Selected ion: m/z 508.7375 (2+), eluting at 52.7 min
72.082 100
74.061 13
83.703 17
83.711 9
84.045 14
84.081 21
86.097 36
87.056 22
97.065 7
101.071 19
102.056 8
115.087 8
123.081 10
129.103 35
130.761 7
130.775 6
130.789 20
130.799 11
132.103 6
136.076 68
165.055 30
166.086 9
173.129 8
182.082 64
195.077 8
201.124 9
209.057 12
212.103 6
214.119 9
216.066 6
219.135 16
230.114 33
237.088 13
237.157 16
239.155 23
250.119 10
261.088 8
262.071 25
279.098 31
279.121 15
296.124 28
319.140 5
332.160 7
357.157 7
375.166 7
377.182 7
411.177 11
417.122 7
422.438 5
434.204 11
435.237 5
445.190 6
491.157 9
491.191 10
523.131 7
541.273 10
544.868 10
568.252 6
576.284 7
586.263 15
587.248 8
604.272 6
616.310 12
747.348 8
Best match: TQFGSTVNY 99%
Mods: none
Bonds covered: 5 of 8
Protein: Complement receptor type 1 (CR1, P17927)
Taxon: Homo sapiens
Neutral mass: 1015.460 Da
Residues the ladder does not order: T1-Q2, S5-V7
Annotated peaks:
- 72.08: V immonium
- 136.08: Y immonium
- 182.08: y1
- 230.11: b2
- 279.10: y2-NH3
- 296.12: y2
- 87.06: N immonium
- 101.07: Q immonium
- 84.05: Q-NH3 immonium
- 74.06: a1
- 434.20: b4
- 377.18: b3
- 212.10: b2-H2O
- 604.27: b6-H2O

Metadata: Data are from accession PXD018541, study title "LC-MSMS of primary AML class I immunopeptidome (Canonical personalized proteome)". Sample species: Homo sapiens. The sample: material: leukemic blasts; clinical group: acute myeloid leukemia; extract: MHC class I peptides. Undigested sample; no protease applied. The instrument in this experiment was Q Exactive HF.